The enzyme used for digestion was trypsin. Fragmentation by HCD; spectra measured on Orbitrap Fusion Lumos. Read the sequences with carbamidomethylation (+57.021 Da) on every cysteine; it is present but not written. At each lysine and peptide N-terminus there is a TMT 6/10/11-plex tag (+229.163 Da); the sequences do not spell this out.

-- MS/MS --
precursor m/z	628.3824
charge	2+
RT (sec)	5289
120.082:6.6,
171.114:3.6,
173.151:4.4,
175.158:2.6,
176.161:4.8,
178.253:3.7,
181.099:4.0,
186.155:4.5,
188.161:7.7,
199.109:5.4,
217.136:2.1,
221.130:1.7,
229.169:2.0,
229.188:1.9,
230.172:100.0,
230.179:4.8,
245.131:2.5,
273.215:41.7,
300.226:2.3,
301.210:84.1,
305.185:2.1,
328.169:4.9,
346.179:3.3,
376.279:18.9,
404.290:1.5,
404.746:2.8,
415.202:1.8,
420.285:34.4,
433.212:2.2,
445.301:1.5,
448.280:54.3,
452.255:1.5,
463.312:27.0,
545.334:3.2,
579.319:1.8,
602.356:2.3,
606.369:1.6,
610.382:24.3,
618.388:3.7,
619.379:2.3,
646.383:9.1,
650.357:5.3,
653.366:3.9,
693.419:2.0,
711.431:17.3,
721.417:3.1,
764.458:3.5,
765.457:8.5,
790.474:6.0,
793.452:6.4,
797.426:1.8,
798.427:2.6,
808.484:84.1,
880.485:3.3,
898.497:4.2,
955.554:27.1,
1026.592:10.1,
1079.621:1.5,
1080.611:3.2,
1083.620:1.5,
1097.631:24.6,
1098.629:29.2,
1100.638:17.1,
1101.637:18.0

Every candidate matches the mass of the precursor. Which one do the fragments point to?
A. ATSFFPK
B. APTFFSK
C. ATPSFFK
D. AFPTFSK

D = AFPTFSK.

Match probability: 99%
Ion assignments: {"120.082": "F immonium", "171.114": "internal PT-CO", "181.099": "internal PT-H2O", "199.109": "internal PT", "217.136": "internal FP-CO", "230.172": "tag ion", "245.131": "internal FP", "273.215": "a1", "301.210": "b1", "328.169": "internal FPT-H2O", "346.179": "internal FPT", "376.279": "y1", "404.746": "y5++", "420.285": "a2", "433.212": "internal PTFS", "445.301": "y2-H2O", "448.280": "b2", "463.312": "y2", "545.334": "b3", "610.382": "y3", "618.388": "a4", "619.379": "precursor-H2O++", "646.383": "b4", "693.419": "y4-H2O", "711.431": "y4", "765.457": "a5", "790.474": "y5-H2O", "793.452": "b5", "808.484": "y5", "880.485": "b6", "955.554": "y6"}